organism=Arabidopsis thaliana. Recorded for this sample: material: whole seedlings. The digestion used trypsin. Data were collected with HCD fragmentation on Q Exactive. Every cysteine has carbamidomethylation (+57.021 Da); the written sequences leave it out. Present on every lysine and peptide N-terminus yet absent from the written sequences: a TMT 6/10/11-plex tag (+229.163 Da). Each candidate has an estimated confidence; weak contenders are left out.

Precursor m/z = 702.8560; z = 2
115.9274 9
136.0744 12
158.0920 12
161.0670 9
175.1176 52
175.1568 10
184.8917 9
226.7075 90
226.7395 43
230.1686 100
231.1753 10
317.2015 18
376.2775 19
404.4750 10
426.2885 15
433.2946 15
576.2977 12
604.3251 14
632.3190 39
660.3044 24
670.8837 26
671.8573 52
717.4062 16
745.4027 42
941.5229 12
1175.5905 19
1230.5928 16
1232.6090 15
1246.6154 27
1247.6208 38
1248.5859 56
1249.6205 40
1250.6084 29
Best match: SNSNLPVCER
Posterior probability: 0.99
PTMs: only the fixed ones | Elemental formula: C54[13C]4H98N17[15N]O20S | Precursor mass error: -4.0 ppm | Explained intensity: 36% | Cleavages seen: 5 of 9 | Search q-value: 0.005 | Observed mass: 1403.697 Da
Identified fragments: 158.09 y1-NH3; 175.12 y1; 230.17 tag ion; 231.18 tag ion iso1; 317.20 b1; 604.33 a4; 632.32 b4; 717.41 a5; 745.40 b5; 941.52 b7; 1230.59 b9